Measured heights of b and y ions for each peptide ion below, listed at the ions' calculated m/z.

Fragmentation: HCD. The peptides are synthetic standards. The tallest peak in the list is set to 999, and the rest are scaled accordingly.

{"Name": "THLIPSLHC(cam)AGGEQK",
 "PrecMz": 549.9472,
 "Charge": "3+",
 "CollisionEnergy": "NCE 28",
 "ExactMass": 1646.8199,
 "data": [[147.113, 69, "y1"], [239.114, 593, "b2"], [275.171, 74, "y2"], [352.198, 364, "b3"], [375.166, 7, "y7 2+"], [404.214, 5, "y3"], [443.695, 152, "y8 2+"], [450.259, 64, "b8 2+"], [461.235, 15, "y4"], [465.282, 164, "b4"], [500.237, 25, "y9 2+"], [518.257, 70, "y5"], [530.274, 50, "b9 2+"], [543.753, 37, "y10 2+"], [565.792, 14, "b10 2+"], [589.294, 113, "y6"], [592.280, 999, "y11 2+"], [622.814, 34, "b12 2+"], [648.822, 256, "y12 2+"], [687.335, 104, "b13 2+"], [705.364, 258, "y13 2+"], [749.325, 224, "y7"], [751.364, 35, "b14 2+"], [762.451, 67, "b7"], [886.384, 101, "y8"], [899.510, 13, "b8"], [999.468, 16, "y9"], [1086.500, 24, "y10"], [1183.552, 107, "y11"]]}

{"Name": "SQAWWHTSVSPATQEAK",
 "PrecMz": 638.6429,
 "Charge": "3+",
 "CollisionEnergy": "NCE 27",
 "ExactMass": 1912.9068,
 "data": [[147.113, 25, "y1"], [216.098, 453, "b2"], [218.150, 41, "y2"], [287.135, 126, "b3"], [347.193, 12, "y3"], [372.698, 285, "y7 2+"], [416.214, 106, "y8 2+"], [449.204, 9, "b7 2+"], [473.214, 34, "b4"], [475.251, 13, "y4"], [492.720, 28, "b8 2+"], [576.299, 80, "y5"], [585.770, 15, "b10 2+"], [628.318, 202, "y12 2+"], [647.336, 85, "y6"], [721.357, 165, "y13 2+"], [744.389, 446, "y7"], [796.353, 12, "b6"], [814.397, 220, "y14 2+"], [831.421, 274, "y8"], [849.915, 999, "y15 2+"], [897.400, 26, "b7"], [930.489, 73, "y9"], [984.432, 44, "b8"], [1017.521, 109, "y10"], [1083.501, 36, "b9"], [1118.569, 147, "y11"], [1170.533, 44, "b10"], [1255.628, 43, "y12"]]}

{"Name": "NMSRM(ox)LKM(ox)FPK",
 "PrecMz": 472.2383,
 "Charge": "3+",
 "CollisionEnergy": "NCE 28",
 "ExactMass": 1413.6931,
 "data": [[147.113, 144, "y1"], [244.166, 205, "y2"], [246.091, 102, "b2"], [318.633, 18, "b5 2+"], [391.234, 50, "y3"], [439.223, 57, "b7 2+"], [463.746, 90, "y7 2+"], [512.740, 34, "b8 2+"], [538.269, 120, "y4"], [541.796, 41, "y8 2+"], [585.312, 999, "y9 2+"], [634.801, 27, "b10 2+"], [636.259, 16, "b5"], [650.832, 350, "y10 2+"], [666.364, 58, "y5"], [749.343, 53, "b6"], [877.438, 36, "b7"]]}

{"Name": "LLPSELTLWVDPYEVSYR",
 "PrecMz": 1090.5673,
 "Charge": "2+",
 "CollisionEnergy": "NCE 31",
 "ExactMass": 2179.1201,
 "data": [[175.119, 37, "y1"], [227.175, 39, "b2"], [425.214, 58, "y3"], [524.283, 69, "y4"], [540.303, 58, "b5"], [653.387, 12, "b6"], [754.435, 38, "b7"], [867.519, 15, "b8"], [913.441, 999, "y7"], [977.483, 17, "y16 2+"], [1028.468, 200, "y8"], [1053.598, 20, "b9"], [1127.537, 343, "y9"], [1313.616, 618, "y10"], [1426.700, 137, "y11"], [1527.748, 115, "y12"], [1640.832, 41, "y13"], [1856.906, 16, "y15"], [1953.959, 25, "y16"]]}

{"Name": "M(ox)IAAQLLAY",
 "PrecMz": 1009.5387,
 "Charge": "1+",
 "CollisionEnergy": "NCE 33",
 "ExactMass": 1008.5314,
 "data": [[182.081, 21, "y1"], [253.118, 46, "y2"], [261.127, 730, "b2"], [332.164, 999, "b3"], [366.202, 30, "y3"], [403.201, 479, "b4"], [479.286, 32, "y4"], [531.260, 571, "b5"], [644.344, 479, "b6"], [757.428, 73, "b7"], [828.465, 23, "b8"]]}

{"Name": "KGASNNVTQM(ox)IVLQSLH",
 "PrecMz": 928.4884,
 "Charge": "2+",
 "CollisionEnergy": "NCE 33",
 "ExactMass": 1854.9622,
 "data": [[156.077, 999, "y1"], [257.161, 30, "b3"], [269.161, 153, "y2"], [344.193, 26, "b4"], [356.193, 143, "y3"], [458.236, 46, "b5"], [484.251, 57, "y4"], [524.248, 124, "b10 2+"], [572.279, 60, "b6"], [597.336, 89, "y5"], [671.347, 81, "b7"], [696.404, 35, "y6"], [772.395, 49, "b8"], [900.453, 64, "b9"]]}

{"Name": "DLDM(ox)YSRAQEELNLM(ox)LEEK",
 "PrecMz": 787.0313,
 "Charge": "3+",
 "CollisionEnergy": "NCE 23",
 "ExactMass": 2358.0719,
 "data": [[147.113, 142, "y1"], [229.118, 337, "b2"], [276.155, 164, "y2"], [344.145, 209, "b3"], [405.198, 146, "y3"], [446.726, 56, "y7 2+"], [491.181, 154, "b4"], [503.268, 140, "y8 2+"], [518.282, 198, "y4"], [548.740, 347, "b9 2+"], [567.789, 55, "y9 2+"], [613.261, 479, "b10 2+"], [632.310, 63, "y10 2+"], [654.244, 67, "b5"], [665.317, 426, "y5"], [677.783, 779, "b11 2+"], [731.858, 63, "y12 2+"], [734.325, 364, "b12 2+"], [778.401, 711, "y6"], [791.346, 159, "b13 2+"], [809.909, 221, "y13 2+"], [847.888, 228, "b14 2+"], [853.425, 433, "y14 2+"], [892.444, 927, "y7"], [897.377, 175, "b7"], [921.406, 71, "b15 2+"], [934.957, 535, "y15 2+"], [968.414, 139, "b8"], [977.948, 44, "b16 2+"], [1005.529, 369, "y8"], [1008.474, 375, "y16 2+"], [1065.988, 999, "y17 2+"], [1096.473, 182, "b9"], [1134.571, 278, "y9"], [1263.614, 148, "y10"]]}